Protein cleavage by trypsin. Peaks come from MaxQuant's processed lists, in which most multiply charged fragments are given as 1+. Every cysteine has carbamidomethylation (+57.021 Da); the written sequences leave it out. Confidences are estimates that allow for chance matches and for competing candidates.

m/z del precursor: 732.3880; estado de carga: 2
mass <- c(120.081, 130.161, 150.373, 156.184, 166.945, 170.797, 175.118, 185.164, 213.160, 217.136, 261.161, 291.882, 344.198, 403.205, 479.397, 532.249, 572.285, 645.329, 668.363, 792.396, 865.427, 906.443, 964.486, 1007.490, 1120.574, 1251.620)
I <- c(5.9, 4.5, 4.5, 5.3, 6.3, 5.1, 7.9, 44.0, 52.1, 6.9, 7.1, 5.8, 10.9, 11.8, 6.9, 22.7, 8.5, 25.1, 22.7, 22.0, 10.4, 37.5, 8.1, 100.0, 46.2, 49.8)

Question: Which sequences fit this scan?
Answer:
1. IVMLTNFIENNR - 99%

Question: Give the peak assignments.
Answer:
175.118,y1
403.205,y3
532.249,y4
645.329,y5
792.396,y6
906.443,y7
1007.490,y8
1120.574,y9
1251.620,y10
213.160,b2
344.198,b3
185.164,a2
261.161,int FI
120.081,immonium F

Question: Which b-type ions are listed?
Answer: b2 and b3.

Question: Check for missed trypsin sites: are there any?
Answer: Missed sites: 0.